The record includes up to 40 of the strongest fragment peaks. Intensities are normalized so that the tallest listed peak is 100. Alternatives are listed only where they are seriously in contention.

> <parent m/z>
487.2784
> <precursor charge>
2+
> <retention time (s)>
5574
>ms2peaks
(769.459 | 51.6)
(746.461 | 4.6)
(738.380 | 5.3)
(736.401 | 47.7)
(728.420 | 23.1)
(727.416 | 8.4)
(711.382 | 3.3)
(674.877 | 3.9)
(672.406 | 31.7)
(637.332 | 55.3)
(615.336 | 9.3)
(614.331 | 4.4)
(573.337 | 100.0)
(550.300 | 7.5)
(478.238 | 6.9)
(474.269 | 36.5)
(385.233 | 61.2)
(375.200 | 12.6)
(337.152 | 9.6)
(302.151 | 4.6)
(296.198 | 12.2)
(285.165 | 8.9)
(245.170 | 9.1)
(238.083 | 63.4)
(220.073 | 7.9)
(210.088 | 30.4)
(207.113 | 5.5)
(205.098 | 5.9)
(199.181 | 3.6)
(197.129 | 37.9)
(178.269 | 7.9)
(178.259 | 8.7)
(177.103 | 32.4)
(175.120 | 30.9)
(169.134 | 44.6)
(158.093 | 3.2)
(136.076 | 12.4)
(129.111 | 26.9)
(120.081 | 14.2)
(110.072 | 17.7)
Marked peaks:
- 175.120: y1 +R
- 375.200: y3 +AE
- 474.269: y4 +V
- 573.337: y5 +V
- 672.406: y6 +V
- 769.459: y7 +P
- 385.233: y7 2+
- 205.098: b2 +GF
- 302.151: b3 +P
- 158.093: y1-NH3
- 177.103: a2
- 169.134: int PV-CO
- 197.129: int PV
- 296.198: int PVV
- 120.081: immonium F
Candidate peptides:
  GFPVVVAER	confident, 99%
Modified residues: none | Calculated mass: 972.5393 Da | Precursor error: +3.1 ppm | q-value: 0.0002 | From protein: Probable phosphinothricin acetyltransferase (Antibiotic resistance) protein (RHE_CH01235, Q2KAU6) | Protein positions: 54-62 | Taxon: Rhizobium etli | Observed mass: 972.542 Da

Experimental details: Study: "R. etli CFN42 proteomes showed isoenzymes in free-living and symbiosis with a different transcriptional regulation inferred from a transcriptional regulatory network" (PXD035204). The specimen is from Rhizobium etli CFN 42. Sample details: strain: CFN42; material: bacteroids from root nodules; setting: symbiosis with Phaseolus vulgaris; time: 18 days post-inoculation. Protease used: trypsin. Mass spectrometer: LTQ. Fragmentation method: HCD.